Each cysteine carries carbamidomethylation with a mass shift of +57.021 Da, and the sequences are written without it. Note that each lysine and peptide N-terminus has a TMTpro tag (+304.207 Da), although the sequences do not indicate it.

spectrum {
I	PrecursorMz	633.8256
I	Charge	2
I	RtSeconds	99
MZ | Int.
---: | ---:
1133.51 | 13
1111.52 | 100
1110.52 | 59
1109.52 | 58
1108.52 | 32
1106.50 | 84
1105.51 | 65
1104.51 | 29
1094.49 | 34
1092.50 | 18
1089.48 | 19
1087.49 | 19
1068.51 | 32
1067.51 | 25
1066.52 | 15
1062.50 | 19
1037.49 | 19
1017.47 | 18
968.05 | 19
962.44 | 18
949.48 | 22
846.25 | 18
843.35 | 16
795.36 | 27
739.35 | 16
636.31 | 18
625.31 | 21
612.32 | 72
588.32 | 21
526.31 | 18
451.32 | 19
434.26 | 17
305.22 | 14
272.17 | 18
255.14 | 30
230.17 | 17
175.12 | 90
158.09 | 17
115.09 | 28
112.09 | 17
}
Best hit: ENSCLSPR
P(correct): 0.99
Formula: C45[13C]7H88N14[15N]2O18S | Calculated mass: 1265.6359 Da | Precursor error: +0.6 ppm | Matched intensity: 21% | Species: Homo sapiens | Observed mass: 1265.637 Da | Residues the ladder does not order: N2-C4, L5-S6
Labelled peaks:
m/z 112.09: imm. R-NH3
m/z 158.09: y1-NH3
m/z 175.12: y1
m/z 255.14: y2-NH3
m/z 272.17: y2
m/z 305.22: whole tag
m/z 434.26: b1
m/z 625.31: precursor-NH3^2
m/z 795.36: b4

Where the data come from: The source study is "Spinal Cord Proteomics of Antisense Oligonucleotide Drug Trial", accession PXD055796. The sample comes from Homo sapiens. Recorded for this sample: run type: fraction series; material: spinal cord tissue; extract: high-pH reversed-phase peptide fraction; fraction: 49. Proteins were proteolysed with trypsin. Mass spectrometer: Orbitrap Astral. Fragmentation method: HCD.